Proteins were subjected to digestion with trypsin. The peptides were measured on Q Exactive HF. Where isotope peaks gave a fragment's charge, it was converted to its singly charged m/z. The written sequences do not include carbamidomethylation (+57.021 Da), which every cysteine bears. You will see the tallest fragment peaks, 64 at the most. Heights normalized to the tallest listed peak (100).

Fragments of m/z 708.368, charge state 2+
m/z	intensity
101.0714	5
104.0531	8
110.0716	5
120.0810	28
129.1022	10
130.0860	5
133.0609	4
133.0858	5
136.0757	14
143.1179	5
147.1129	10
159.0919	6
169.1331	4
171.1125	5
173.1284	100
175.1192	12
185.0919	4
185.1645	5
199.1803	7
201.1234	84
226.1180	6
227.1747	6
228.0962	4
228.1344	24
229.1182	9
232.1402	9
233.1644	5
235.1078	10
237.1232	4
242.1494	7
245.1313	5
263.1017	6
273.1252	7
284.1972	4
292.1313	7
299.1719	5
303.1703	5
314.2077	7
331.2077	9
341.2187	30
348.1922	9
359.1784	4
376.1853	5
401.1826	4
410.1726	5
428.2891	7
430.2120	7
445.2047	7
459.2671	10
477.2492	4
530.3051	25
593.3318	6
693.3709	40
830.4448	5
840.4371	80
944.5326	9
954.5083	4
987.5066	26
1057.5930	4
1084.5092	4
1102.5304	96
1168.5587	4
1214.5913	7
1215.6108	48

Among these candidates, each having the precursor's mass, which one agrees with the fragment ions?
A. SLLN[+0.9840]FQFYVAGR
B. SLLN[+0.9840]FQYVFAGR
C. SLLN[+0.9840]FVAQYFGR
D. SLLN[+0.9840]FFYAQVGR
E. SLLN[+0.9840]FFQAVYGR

Result: D, SLLN[+0.9840]FFYAQVGR. Ion matches (b and y): 8 for A, 8 for B, 8 for C, 12 for D and 9 for E.

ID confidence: 99%
Assignments:
immonium Q: 101.07
immonium F: 120.08
immonium Y: 136.08
a2: 173.13
y1: 175.12
int(LL-28): 199.18
b2: 201.12
int(LL): 227.17
int(QV): 228.13
int(LN[+0.9840]): 229.12
y2: 232.14
int(YA): 235.11
int(N[+0.9840]F): 263.10
int(AQV): 299.17
b3: 314.21
y3: 331.21
int(LN[+0.9840]F): 376.19
int(N[+0.9840]FF): 410.17
y4: 459.27
y5: 530.31
y6: 693.37
y7: 840.44
y8: 987.51
y9: 1102.53
y10: 1215.61